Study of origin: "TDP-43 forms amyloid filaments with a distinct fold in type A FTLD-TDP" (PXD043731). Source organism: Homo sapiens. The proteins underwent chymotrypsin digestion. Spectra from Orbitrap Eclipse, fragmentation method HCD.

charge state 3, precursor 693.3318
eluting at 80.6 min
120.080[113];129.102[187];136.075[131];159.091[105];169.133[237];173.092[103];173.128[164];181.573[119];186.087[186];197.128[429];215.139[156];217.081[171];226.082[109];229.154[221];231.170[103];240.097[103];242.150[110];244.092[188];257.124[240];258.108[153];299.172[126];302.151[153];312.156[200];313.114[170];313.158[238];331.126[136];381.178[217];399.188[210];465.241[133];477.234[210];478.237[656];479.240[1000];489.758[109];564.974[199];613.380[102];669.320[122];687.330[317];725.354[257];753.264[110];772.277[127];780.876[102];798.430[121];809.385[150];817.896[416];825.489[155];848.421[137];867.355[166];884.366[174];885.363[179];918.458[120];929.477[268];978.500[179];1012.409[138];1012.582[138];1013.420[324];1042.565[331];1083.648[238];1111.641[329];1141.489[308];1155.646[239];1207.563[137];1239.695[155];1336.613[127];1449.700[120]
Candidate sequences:
  QDSIGQLENDLRNTKSEM, probability 0.90
PTMs: none | Theoretical neutral mass: 2076.9746 Da | Protein: Alpha-internexin (INA, Q16352) | Observed mass: 2076.974 Da | Specificity: one end was not made by the enzyme | Order taken from the database: Q1-D2, G5-Q6, N9-D10, L11-M18
What each peak is:
y8: 978.500
y8++: 489.758
y10: 1207.563
y11: 1336.613
y12: 1449.700
y12++: 725.354
y14++: 817.896
b2: 244.092
b3: 331.126
y13-NH3++: 780.876
y14-NH3++: 809.385
b2-H2O: 226.082
b3-H2O: 313.114
b15-NH3++: 848.421
prec-H2O+++: 687.330
internal IGQ: 299.172